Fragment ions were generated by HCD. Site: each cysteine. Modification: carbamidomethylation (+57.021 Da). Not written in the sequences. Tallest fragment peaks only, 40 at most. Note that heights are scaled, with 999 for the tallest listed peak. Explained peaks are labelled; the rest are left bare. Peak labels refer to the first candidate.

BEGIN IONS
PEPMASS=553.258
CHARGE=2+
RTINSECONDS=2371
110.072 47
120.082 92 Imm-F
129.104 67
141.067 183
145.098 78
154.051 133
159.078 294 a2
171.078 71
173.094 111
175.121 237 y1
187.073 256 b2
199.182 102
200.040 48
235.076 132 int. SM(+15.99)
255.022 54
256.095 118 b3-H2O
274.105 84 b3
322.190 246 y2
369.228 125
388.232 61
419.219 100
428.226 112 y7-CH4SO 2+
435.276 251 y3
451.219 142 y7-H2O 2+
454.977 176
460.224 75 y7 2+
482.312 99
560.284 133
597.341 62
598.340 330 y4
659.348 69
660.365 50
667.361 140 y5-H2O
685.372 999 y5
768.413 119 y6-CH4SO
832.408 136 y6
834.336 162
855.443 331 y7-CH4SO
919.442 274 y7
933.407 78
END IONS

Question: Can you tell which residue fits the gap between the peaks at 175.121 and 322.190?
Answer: The gap equals 147.069 and corresponds to phenylalanine (F), which has a residue mass of 147.068.

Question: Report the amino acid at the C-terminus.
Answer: Arginine [R].

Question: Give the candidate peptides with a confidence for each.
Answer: GESM(+15.99)SYLFR (near certain)

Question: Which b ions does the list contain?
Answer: b2 and b3.